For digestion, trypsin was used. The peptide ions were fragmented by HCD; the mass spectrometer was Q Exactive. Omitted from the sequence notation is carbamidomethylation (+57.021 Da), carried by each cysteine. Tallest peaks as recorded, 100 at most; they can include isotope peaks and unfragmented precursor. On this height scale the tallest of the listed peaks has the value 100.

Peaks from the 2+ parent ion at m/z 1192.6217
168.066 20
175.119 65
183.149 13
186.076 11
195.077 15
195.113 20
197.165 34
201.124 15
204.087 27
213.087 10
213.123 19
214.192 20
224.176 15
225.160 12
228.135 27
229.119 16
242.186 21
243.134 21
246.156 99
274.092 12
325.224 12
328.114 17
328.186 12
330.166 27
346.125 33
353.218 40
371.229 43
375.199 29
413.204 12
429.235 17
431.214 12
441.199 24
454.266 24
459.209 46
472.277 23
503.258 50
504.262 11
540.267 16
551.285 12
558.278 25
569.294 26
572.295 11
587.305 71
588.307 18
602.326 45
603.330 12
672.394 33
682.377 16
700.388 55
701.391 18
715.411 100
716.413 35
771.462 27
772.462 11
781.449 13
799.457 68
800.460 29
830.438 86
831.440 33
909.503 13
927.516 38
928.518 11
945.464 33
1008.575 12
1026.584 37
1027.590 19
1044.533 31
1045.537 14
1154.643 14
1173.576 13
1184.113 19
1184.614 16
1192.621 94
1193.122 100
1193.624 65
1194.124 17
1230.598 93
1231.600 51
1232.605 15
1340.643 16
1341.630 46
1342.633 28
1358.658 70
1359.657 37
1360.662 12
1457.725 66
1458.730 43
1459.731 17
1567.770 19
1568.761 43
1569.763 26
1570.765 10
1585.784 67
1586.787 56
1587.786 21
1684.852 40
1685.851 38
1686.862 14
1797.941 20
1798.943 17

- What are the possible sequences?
  KLETDLVQVQGEVDDIVQEAR
ID confidence: 0.99

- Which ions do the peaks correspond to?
  175.12: y1+
201.12: internal DL-CO
214.19: a2+
224.18: b2-H2O+
225.16: b2-NH3+
228.14: internal VQ
229.12: internal DL
242.19: b2+
243.13: internal LE
246.16: y2+
328.11: internal ETD-H2O
328.19: internal DLV
330.17: internal TDL
346.13: internal ETD
353.22: b3-H2O+
371.23: b3+
375.20: y3+
429.24: internal TDLV
454.27: b4-H2O+
459.21: internal LETD
472.28: b4+
503.26: y4+
504.26: y4+ 13C
569.29: b5-H2O+
587.31: b5+
588.31: b5+ 13C
602.33: y5+
603.33: y5+ 13C
672.39: a6+
682.38: b6-H2O+
700.39: b6+
701.39: b6+ 13C
715.41: y6+
716.41: y6+ 13C
771.46: a7+
772.46: a7+ 13C
781.45: b7-H2O+
799.46: b7+
800.46: b7+ 13C
830.44: y7+
831.44: y7+ 13C
909.50: b8-H2O+
927.52: b8+
928.52: b8+ 13C
945.46: y8+
1008.58: b9-H2O+
1026.58: b9+
1027.59: b9+ 13C
1044.53: y9+
1045.54: y9+ 13C
1154.64: b10+
1173.58: y10+
1184.11: p-NH3++
1184.61: p-NH3++ 13C
1192.62: p++
1193.12: p++ 13C
1193.62: p++ 13C2
1194.12: p++ 13C3
1230.60: y11+
1231.60: y11+ 13C
1232.61: y11+ 13C2
1340.64: y12-H2O+
1341.63: y12-NH3+
1342.63: y12-NH3+ 13C
1358.66: y12+
1359.66: y12+ 13C
1360.66: y12+ 13C2
1457.73: y13+
1458.73: y13+ 13C
1459.73: y13+ 13C2
1567.77: y14-H2O+
1568.76: y14-NH3+
1569.76: y14-NH3+ 13C
1570.77: y14-NH3+ 13C2
1585.78: y14+
1586.79: y14+ 13C
1587.79: y14+ 13C2
1684.85: y15+
1685.85: y15+ 13C
1686.86: y15+ 13C2
1797.94: y16+
1798.94: y16+ 13C